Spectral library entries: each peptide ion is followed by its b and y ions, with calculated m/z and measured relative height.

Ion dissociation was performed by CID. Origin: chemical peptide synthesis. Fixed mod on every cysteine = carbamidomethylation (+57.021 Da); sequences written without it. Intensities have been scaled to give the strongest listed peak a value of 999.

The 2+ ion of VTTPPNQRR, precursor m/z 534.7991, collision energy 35
(175.119, 150) [y1]
(201.123, 30) [b2]
(287.164, 20) [y4++]
(335.691, 70) [y5++]
(384.217, 999) [y6++]
(399.224, 50) [b4]
(434.741, 220) [y7++]
(459.279, 40) [y3]
(485.265, 160) [y8++]
(496.277, 30) [b5]
(573.322, 10) [y4]
(610.320, 50) [b6]
(670.374, 70) [y5]
(767.427, 100) [y6]
(868.475, 80) [y7]
(894.479, 140) [b8]

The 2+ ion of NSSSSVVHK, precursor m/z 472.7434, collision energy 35
(147.113, 69) [y1]
(202.082, 278) [b2]
(284.172, 111) [y2]
(285.174, 14) [y5++]
(289.114, 28) [b3]
(328.690, 69) [y6++]
(372.206, 180) [y7++]
(376.146, 28) [b4]
(383.240, 111) [y3]
(399.691, 55) [b8++]
(415.722, 430) [y8++]
(463.178, 999) [b5]
(482.309, 55) [y4]
(562.247, 125) [b6]
(569.341, 208) [y5]
(656.373, 389) [y6]
(661.315, 28) [b7]
(743.405, 638) [y7]
(798.374, 139) [b8]
(830.437, 42) [y8]

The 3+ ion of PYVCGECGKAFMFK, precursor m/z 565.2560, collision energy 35
(261.123, 140) [b2]
(294.181, 30) [y2]
(360.192, 50) [b3]
(425.222, 20) [y3]
(494.741, 60) [y8++]
(520.222, 40) [b4]
(559.262, 20) [y9++]
(572.290, 10) [y4]
(587.773, 100) [y10++]
(635.273, 20) [b11++]
(643.327, 50) [y5]
(667.788, 400) [y11++]
(700.793, 10) [b12++]
(706.286, 40) [b6]
(717.322, 999) [y12++]
(771.422, 10) [y6]
(774.328, 20) [b13++]
(798.854, 380) [y13++]
(828.444, 20) [y7]
(866.317, 10) [b7]
(988.474, 10) [y8]
(1174.538, 10) [y10]

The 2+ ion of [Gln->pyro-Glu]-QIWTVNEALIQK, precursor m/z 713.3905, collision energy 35
(275.171, 140) [y2]
(388.255, 270) [y3]
(411.203, 70) [b3]
(501.340, 290) [y4]
(508.293, 40) [y9++]
(512.250, 130) [b4]
(572.377, 180) [y5]
(601.332, 450) [y10++]
(611.319, 210) [b5]
(701.419, 110) [y6]
(725.362, 10) [b6]
(815.462, 999) [y7]
(854.404, 150) [b7]
(914.531, 150) [y8]
(925.441, 260) [b8]
(1015.578, 180) [y9]
(1038.526, 310) [b9]
(1151.609, 390) [b10]
(1279.668, 20) [b11]

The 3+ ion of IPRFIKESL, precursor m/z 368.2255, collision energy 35
(446.766, 20) [y7++]
(486.287, 50) [b8++]
(495.293, 999) [y8++]

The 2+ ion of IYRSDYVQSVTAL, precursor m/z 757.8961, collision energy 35
(304.187, 190) [y3]
(399.693, 32) [b6++]
(403.255, 32) [y4]
(433.256, 63) [b3]
(490.287, 95) [y5]
(513.256, 79) [b8++]
(556.772, 63) [b9++]
(606.306, 190) [b10++]
(618.346, 349) [y6]
(619.822, 48) [y11++]
(635.315, 206) [b5]
(656.830, 919) [b11++]
(692.349, 999) [b12++]
(701.354, 111) [y12++]
(717.414, 111) [y7]
(798.378, 143) [b6]
(880.477, 32) [y8]
(897.446, 476) [b7]
(1025.505, 539) [b8]
(1082.536, 32) [y10]
(1112.537, 174) [b9]
(1211.605, 951) [b10]
(1238.638, 48) [y11]
(1312.653, 127) [b11]

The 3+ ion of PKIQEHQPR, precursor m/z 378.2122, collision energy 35
(136.589, 10) [y2++]
(175.119, 40) [y1]
(226.155, 70) [b2]
(269.148, 90) [y4++]
(272.172, 200) [y2]
(298.674, 20) [b5++]
(333.670, 30) [y5++]
(339.239, 50) [b3]
(367.203, 130) [b6++]
(397.699, 40) [y6++]
(400.230, 170) [y3]
(431.233, 240) [b7++]
(454.241, 999) [y7++]
(467.298, 50) [b4]
(479.759, 20) [b8++]
(518.288, 579) [y8++]
(537.289, 70) [y4]
(596.340, 20) [b5]
(666.332, 80) [y5]
(733.399, 20) [b6]
(794.390, 20) [y6]